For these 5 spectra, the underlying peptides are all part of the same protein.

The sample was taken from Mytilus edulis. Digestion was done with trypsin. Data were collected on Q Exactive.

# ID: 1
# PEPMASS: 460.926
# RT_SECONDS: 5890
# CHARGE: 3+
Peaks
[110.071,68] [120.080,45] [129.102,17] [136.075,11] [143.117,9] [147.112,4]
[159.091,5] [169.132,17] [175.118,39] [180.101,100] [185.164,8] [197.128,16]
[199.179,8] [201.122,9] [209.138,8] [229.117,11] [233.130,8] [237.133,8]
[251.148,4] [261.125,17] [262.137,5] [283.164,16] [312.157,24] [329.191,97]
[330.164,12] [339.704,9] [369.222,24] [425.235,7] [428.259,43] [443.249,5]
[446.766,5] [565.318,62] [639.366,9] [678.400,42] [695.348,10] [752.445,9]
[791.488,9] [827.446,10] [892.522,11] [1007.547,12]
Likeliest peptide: LM[Oxidation]LDTILHVPGR
Certainty: high
Runners-up: -
Ions assigned: 175.118 y1; 329.191 y3; 428.259 y4; 565.318 y5; 283.164 y5²⁺; 678.400 y6; 339.704 y6²⁺; 791.488 y7; 892.522 y8; 446.766 y8²⁺; 261.125 b2; 197.128 b2-CH4SO; 425.235 b4-CH4SO; 639.366 b6-CH4SO; 233.130 a2; 201.122 int. LD-CO; 209.138 int. HV-CO; 229.117 int. LD; 237.133 int. HV; 251.148 int. LH; 312.157 int. LDT-H2O; 330.164 int. LDT; 443.249 int. LDTI; 110.071 immonium H

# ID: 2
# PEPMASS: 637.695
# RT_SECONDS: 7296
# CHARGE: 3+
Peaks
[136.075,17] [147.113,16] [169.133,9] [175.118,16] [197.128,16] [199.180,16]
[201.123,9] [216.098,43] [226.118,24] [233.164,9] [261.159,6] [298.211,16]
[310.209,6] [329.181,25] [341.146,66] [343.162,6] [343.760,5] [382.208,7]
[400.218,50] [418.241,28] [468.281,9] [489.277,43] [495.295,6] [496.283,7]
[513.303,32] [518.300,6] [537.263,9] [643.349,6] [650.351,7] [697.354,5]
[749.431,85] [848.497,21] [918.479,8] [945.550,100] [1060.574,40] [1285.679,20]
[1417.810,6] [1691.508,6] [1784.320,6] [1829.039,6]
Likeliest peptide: SQLAIIPQDPVLFAGSVR
Certainty: high
Runners-up: -
Ions assigned: 175.118 y1; 418.241 y4; 489.277 y5; 749.431 y7; 848.497 y8; 945.550 y9; 1060.574 y10; 1285.679 y12; 643.349 y12²⁺; 216.098 b2; 329.181 b3; 400.218 b4; 513.303 b5; 382.208 b4-H2O; 495.295 b5-H2O; 169.133 int. PV-CO; 197.128 int. PV; 226.118 int. PQ; 233.164 int. LF-CO; 261.159 int. LF; 298.211 int. LAI; 341.146 int. PQD; 537.263 int. PQDPV; 650.351 int. PQDPVL

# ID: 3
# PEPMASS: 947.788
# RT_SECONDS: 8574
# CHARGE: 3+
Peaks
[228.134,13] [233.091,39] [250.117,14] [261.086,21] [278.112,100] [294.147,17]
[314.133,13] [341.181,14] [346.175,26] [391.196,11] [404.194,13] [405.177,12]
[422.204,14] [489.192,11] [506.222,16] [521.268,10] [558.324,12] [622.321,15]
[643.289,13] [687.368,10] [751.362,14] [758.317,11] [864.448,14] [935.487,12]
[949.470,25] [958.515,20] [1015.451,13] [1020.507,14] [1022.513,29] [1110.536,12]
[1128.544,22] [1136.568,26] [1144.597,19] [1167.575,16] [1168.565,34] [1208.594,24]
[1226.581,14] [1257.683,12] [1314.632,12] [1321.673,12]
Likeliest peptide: YNLDPTDTLDDEKLWSALETVQM[Oxidation]K
Certainty: high
Runners-up: -
Ions assigned: 294.147 y2; 422.204 y3; 521.268 y4; 622.321 y5; 751.362 y6; 864.448 y7; 935.487 y8; 1022.513 y9; 1208.594 y10; 1321.673 y11; 1168.565 y20²⁺; 278.112 b2; 391.196 b3; 506.222 b4; 404.194 y3-H2O; 405.177 y3-NH3; 558.324 y5-CH4SO; 687.368 y6-CH4SO; 958.515 y9-CH4SO; 1144.597 y10-CH4SO; 1257.683 y11-CH4SO; 1136.568 y20-CH4SO²⁺; 261.086 b2-NH3; 489.192 b4-NH3; 250.117 a2; 228.134 int. NL; 314.133 int. DPT; 643.289 int. PTDTLD

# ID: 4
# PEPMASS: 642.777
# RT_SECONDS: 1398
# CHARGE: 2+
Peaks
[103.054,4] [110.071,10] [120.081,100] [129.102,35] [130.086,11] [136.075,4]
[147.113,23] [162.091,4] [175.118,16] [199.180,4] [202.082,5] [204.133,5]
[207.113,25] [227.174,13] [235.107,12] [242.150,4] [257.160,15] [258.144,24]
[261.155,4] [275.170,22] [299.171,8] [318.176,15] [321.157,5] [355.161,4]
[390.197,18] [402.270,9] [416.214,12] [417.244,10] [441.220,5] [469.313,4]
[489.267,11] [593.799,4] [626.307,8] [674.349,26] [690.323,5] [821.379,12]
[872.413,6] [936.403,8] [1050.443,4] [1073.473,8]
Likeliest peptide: FSNDM[Oxidation]GQVDQK
Certainty: high
Runners-up: -
Ions assigned: 147.113 y1; 275.170 y2; 390.197 y3; 489.267 y4; 674.349 y6; 821.379 y7; 936.403 y8; 1050.443 y9; 235.107 b2; 129.102 y1-H2O; 130.086 y1-NH3; 257.160 y2-H2O; 258.144 y2-NH3; 872.413 y8-CH4SO; 207.113 a2; 321.157 a3; 202.082 int. SN; 120.081 immonium F

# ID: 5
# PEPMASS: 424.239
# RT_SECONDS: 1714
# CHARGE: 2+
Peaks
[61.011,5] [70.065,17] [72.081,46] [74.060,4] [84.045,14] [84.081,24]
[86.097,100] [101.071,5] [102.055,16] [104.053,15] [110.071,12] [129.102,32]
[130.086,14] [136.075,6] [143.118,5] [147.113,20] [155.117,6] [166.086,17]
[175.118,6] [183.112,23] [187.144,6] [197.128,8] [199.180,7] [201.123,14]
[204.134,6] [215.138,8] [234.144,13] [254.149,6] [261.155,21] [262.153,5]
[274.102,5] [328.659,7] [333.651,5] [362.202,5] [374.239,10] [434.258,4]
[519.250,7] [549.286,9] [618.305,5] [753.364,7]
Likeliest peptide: VM[Oxidation]NLINK
Certainty: fairly high
Runners-up: -
Ions assigned: 147.113 y1; 261.155 y2; 374.239 y3; 129.102 y1-H2O; 130.086 y1-NH3; 183.112 b2-CH4SO; 72.081 immonium V; 84.081 immonium K-NH3; 86.097 immonium L/I; 104.053 immonium M

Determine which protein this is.
ABCC9 (MEDL_63828, A0A8S3VBW3).